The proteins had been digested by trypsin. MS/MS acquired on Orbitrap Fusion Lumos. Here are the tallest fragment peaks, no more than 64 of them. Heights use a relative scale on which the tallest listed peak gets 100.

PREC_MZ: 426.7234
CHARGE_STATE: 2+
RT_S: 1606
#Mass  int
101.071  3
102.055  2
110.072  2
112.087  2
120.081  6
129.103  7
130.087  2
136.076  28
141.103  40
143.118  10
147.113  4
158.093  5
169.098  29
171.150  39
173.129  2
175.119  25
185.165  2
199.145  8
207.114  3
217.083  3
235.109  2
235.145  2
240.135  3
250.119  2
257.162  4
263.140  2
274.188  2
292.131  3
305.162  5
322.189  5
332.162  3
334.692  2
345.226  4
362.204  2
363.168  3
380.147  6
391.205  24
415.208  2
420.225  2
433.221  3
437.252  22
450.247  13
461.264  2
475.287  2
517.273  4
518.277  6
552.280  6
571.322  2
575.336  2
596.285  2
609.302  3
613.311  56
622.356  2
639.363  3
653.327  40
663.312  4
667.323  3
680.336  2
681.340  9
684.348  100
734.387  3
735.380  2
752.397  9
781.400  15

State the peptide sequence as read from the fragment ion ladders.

Precursor m/z = 426.7234, charge = 2+, neutral mass = 851.432 Da.

The y series is read from the C-terminus and starts from water plus a proton (19.018):
y1 175.119: +156.101 = R
y2 322.189: +147.070 = F
y3 450.247: +128.058 = Q
y4 613.311: +163.064 = Y
y5 684.348: +71.037 = A
y6 781.400: +97.052 = P
Step from the last y ion to MH+: 71.04 = A

Reading from the N-terminal end, the b series starts at a proton (1.007):
b2 169.098: +168.091 = a gap that could be A + P
b3 240.135: +71.037 = A

The matching sequence is APAYQFR, which has a calculated mass of 851.429 Da.

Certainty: very high, 99%
Fragment ions:
| m/z | ion |
|---|---|
| 684.348 | y5 |
| 613.311 | y4 |
| 141.103 | a2 |
| 169.098 | b2 |
| 136.076 | Imm-Y |
| 175.119 | y1 |
| 391.205 | y6^2+ |
| 781.400 | y6 |
| 450.247 | y3 |
| 120.081 | Imm-F |
| 322.189 | y2 |
| 158.093 | y1-NH3 |
| 305.162 | y2-NH3 |
| 433.221 | y3-NH3 |
| 240.135 | b3 |
| 101.071 | Imm-Q |
| 207.114 | internal AY-CO |
| 363.168 | internal AYQ |
| 292.131 | internal YQ |
| 667.323 | y5-NH3 |
| 332.162 | internal PAY |
| 596.285 | y4-NH3 |
| 235.109 | internal AY |
| 112.087 | Imm-R-NH3 |